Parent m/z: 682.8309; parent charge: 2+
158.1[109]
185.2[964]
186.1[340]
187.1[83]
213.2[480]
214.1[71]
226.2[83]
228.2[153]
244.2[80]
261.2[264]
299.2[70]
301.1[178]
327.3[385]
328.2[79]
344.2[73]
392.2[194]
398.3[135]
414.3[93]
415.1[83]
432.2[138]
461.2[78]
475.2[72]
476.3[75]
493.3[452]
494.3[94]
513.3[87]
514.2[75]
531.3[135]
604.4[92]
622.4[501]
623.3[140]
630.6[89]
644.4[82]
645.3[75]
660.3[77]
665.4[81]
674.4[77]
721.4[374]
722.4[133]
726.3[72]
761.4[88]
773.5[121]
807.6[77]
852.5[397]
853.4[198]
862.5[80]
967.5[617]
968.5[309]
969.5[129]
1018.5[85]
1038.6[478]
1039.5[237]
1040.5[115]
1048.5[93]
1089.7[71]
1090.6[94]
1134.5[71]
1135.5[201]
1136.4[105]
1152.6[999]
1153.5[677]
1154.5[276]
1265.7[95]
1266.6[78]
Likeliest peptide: VLNADMVETMNK (0.99)
Elemental formula: C56H97N15O20S2 | Monoisotopic mass: 1363.6476 Da | Cleavages seen: 10 of 11 | Residues the ladder does not order: N11-K12
Fragment ions:
- 261.2: y2
- 392.2: y3
- 493.3: y4
- 622.4: y5
- 721.4: y6
- 852.5: y7
- 967.5: y8
- 1038.6: y9
- 1152.6: y10
- 1265.7: y11
- 213.2: b2
- 327.3: b3
- 398.3: b4
- 513.3: b5
- 644.4: b6
- 244.2: y2-NH3
- 476.3: y4-NH3
- 604.4: y5-H2O
- 1134.5: y10-H2O
- 1135.5: y10-NH3
- 726.3: b7-NH3
- 185.2: a2
- 299.2: a3
- 494.3: y4 13C
- 623.3: y5 13C
- 722.4: y6 13C
- 853.4: y7 13C
- 968.5: y8 13C
- 1039.5: y9 13C
- 1136.4: y10-NH3 13C
- 1153.5: y10 13C
- 1266.6: y11 13C

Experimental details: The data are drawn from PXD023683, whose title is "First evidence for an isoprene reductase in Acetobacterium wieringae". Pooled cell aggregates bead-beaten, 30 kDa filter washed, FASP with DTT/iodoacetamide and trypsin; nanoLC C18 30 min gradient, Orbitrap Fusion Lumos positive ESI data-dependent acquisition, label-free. Recorded for this sample: organism: enrichment culture (Acetobacterium wieringae and Comamonas sp.); material: cells; medium: H2/bicarbonate minimal medium; treatment: no isoprene; time: 10 days. Digestion: trypsin. Acquisition: HCD on Orbitrap Fusion Lumos. MS2 resolution: low (0.5 m/z tolerance).